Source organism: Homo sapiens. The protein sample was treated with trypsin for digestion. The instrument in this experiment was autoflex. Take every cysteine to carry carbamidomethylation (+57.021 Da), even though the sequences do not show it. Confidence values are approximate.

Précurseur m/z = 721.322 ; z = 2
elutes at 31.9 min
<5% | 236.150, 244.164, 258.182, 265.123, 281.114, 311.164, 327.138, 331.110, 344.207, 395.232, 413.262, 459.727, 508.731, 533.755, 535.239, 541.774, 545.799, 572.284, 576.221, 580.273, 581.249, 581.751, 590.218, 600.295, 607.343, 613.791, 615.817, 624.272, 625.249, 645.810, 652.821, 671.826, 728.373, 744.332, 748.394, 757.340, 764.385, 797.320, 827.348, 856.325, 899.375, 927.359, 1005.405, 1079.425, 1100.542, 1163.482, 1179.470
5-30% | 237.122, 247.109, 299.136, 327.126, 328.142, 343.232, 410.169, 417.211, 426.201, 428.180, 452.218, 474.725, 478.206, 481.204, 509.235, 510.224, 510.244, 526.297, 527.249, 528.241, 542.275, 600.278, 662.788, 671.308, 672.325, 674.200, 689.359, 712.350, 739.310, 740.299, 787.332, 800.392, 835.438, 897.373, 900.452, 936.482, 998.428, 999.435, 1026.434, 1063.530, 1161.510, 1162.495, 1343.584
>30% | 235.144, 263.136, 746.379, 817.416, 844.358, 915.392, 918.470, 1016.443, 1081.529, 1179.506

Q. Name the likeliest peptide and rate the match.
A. VYYTAGYNS[+79.9663]PVK (confidence 99%)

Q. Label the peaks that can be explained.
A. y7 at 844.358, y8 at 915.392, y9 at 1016.443, y10 at 1179.506, y7-H3PO4 at 746.379, a2 at 235.144, y9-H3PO4 at 918.470, y10-H3PO4 at 1081.529, y8-H3PO4 at 817.416, b2 at 263.136, b3 at 426.201, YYT-H2O internal at 410.169, y6 at 787.332, y4 at 510.224, y5-H3PO4 at 526.297, YYT internal at 428.180, b4-H2O at 509.235, y6-H3PO4 at 689.359, b4 at 527.249, y9-H2O iso1 at 999.435, y11-H2O^2 at 662.788, y9-H2O at 998.428, y3 at 343.232, y10-H2O at 1161.510, p-H3PO4^2 at 672.325, y8-H2O at 897.373, y10-NH3 at 1162.495, y5 at 624.272, b5-H2O at 580.273, y10-NH3^2 at 581.751, y9^2 at 508.731, y10-H2O^2 at 581.249